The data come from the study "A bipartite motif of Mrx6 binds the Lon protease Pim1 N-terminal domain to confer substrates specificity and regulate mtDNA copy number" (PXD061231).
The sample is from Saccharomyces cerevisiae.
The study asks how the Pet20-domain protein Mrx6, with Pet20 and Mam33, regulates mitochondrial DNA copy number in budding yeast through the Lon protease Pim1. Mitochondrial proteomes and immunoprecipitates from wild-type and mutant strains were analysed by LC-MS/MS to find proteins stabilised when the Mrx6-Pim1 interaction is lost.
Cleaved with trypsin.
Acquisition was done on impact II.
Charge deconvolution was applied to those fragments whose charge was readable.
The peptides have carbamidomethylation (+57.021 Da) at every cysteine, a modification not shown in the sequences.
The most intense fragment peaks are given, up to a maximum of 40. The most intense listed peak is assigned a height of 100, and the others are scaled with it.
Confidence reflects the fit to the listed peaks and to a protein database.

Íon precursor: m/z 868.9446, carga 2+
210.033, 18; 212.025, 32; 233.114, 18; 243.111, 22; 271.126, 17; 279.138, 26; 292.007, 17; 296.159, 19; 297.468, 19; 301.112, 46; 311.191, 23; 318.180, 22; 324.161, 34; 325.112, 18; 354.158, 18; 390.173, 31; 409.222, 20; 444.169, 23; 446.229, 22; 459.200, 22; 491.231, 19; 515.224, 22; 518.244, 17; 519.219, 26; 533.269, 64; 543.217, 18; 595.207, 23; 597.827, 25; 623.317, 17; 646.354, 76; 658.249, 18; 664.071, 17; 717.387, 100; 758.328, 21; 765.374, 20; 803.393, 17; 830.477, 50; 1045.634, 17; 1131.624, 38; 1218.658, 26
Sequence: FANGESSTILAISGVDR (0.99)
Formula: C74H121N21O27
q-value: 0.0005
Organism: Saccharomyces cerevisiae
Stretches of unproven order: F1-G4, S7-I9, G14-R17
Fragment ions:
210.033, 18 = unassigned; 212.025, 32 = unassigned; 233.114, 18 = unassigned; 243.111, 22 = unassigned; 271.126, 17 = unassigned; 279.138, 26 = unassigned; 292.007, 17 = unassigned; 296.159, 19 = unassigned; 297.468, 19 = unassigned; 301.112, 46 = internal-NGE; 311.191, 23 = unassigned; 318.180, 22 = unassigned; 324.161, 34 = unassigned; 325.112, 18 = unassigned; 354.158, 18 = unassigned; 390.173, 31 = b4; 409.222, 20 = unassigned; 444.169, 23 = unassigned; 446.229, 22 = y4; 459.200, 22 = unassigned; 491.231, 19 = unassigned; 515.224, 22 = unassigned; 518.244, 17 = unassigned; 519.219, 26 = b5; 533.269, 64 = y5; 543.217, 18 = unassigned; 595.207, 23 = unassigned; 597.827, 25 = unassigned; 623.317, 17 = unassigned; 646.354, 76 = y6; 658.249, 18 = unassigned; 664.071, 17 = unassigned; 717.387, 100 = y7; 758.328, 21 = unassigned; 765.374, 20 = unassigned; 803.393, 17 = unassigned; 830.477, 50 = y8; 1045.634, 17 = unassigned; 1131.624, 38 = y11; 1218.658, 26 = y12